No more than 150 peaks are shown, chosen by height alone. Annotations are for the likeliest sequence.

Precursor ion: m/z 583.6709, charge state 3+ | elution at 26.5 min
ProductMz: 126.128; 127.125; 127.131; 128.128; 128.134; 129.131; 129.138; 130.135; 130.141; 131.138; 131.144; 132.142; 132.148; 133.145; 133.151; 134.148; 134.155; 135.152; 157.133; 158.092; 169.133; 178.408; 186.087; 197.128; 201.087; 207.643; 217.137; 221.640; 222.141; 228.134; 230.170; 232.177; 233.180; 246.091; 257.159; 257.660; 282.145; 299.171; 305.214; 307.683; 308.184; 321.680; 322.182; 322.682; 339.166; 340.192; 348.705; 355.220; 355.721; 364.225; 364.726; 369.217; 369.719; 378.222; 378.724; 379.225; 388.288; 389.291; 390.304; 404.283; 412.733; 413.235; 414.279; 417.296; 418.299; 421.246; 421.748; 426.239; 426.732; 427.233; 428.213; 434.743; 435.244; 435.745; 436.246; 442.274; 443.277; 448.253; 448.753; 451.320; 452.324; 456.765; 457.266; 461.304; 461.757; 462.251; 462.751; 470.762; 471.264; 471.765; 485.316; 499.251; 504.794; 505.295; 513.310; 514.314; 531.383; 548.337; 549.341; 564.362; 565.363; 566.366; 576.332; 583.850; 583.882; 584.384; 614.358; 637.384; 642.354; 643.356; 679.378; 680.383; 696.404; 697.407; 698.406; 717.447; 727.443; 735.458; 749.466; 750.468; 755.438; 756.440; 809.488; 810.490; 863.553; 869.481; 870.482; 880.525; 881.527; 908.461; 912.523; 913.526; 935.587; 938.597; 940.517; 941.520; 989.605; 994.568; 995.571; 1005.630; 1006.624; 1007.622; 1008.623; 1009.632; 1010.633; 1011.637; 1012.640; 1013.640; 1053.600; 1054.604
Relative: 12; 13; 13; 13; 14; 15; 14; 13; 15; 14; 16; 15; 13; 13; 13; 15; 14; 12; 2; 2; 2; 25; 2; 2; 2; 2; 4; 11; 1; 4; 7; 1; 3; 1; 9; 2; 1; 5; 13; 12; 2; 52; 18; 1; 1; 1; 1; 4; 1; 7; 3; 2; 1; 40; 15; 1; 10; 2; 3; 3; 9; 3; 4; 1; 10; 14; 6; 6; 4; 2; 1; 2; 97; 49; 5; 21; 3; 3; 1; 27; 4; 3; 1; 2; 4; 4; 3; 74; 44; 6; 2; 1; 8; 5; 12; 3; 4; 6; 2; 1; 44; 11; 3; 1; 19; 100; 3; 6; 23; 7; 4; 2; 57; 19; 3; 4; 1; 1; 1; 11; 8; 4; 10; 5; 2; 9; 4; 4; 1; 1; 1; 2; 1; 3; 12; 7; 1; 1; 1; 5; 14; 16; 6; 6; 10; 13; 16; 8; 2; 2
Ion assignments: 435.244 is b5++ | 470.762 is b6++ | 696.404 is y3 | 321.680 is b3++ | 435.745 is b5++ iso1 | 565.363 is y2 | 471.264 is b6++ iso1 | 378.222 is b4++ | 451.320 is y1 | 642.354 is b3 | 442.274 is b1 | 697.407 is y3 iso1 | 322.182 is b3++ iso1 | 131.144 is reporter | 132.142 is reporter | 129.131 is reporter | 130.141 is reporter | 378.724 is b4++ iso1 | 134.148 is reporter | 129.138 is reporter | 131.138 is reporter | 128.134 is reporter | 134.155 is reporter | 127.131 is reporter | 128.128 is reporter | 305.214 is cleaved tag | 132.148 is reporter | 133.151 is reporter | 127.125 is reporter | 133.145 is reporter | 130.135 is reporter | 135.152 is reporter | 126.128 is reporter | 513.310 is b2 | 940.517 is b6 | 566.366 is y2 iso1 | 221.640 is b1++ | 809.488 is y4 | 257.159 is b2++ | 869.481 is b5 | 755.438 is b4 | 643.356 is b3 iso1 | 941.520 is b6 iso1 | 426.239 is b5-H2O++ | 471.765 is b6++ iso2 | 548.337 is y2-NH3 | 299.171 is int. LNA | 810.490 is y4 iso1 | 436.246 is b5++ iso2 | 452.324 is y1 iso1 | 228.134 is int. LN | 870.482 is b5 iso1 | 462.251 is b6-NH3++ | 679.378 is y3-NH3 | 414.279 is a1 | 461.757 is b6-H2O++ | 880.525 is y5 | 426.732 is b5-NH3++ | 756.440 is b4 iso1 | 443.277 is b1 iso1 | 614.358 is a3 | 698.406 is y3 iso2 | 462.751 is b6-NH3++ iso1 | 514.314 is b2 iso1 | 186.087 is int. NA | 549.341 is y2-NH3 iso1 | 369.217 is b4-H2O++ | 158.092 is int. NA-CO | 427.233 is b5-NH3++ iso1 | 257.660 is b2++ iso1 | 201.087 is int. AE | 1053.600 is b7 | 1054.604 is b7 iso1 | 680.383 is y3-NH3 iso1 | 913.526 is a6 iso1 | 485.316 is a2 | 881.527 is y5 iso1 | 912.523 is a6 | 348.705 is y3++ | 322.682 is b3++ iso2 | 246.091 is int. MN | 379.225 is b4++ iso2 | 428.213 is int. AELN | 727.443 is a4 | 995.571 is y6 iso1 | 222.141 is b1++ iso1 | 994.568 is y6 | 340.192 is y3-NH3++ | 369.719 is b4-H2O++ iso1
First choice: [TMTpro]-HAELNAIMNK[TMTpro] (prob. 0.99)
Calculated mass: 1747.9900 Da
Error: +0.5 ppm
Explained intensity: 72%
Cleavages seen: 9 of 9
Protein: Deoxycytidylate deaminase (DCTD, P32321)
Taxon: Homo sapiens
Peptide ends: one end was not made by the enzyme
Residues the ladder does not order: none

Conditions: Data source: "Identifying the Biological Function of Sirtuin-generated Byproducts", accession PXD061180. Taxonomy: Homo sapiens. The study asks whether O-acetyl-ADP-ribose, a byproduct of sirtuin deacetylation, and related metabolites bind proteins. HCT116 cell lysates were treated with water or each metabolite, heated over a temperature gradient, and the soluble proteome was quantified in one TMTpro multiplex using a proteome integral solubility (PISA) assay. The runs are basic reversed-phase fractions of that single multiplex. Experimental condition: strain: HCT116; material: cell lysate; extract: soluble fraction after 48-58 °C heat gradient; multiplexed treatments: water control, O-acetyl-ADP-ribose, ADP-ribose, nicotinamide, NAD, AMP (1 mM each). Proteolytic enzyme: trypsin. Spectra were recorded on Orbitrap Fusion Lumos using HCD fragmentation.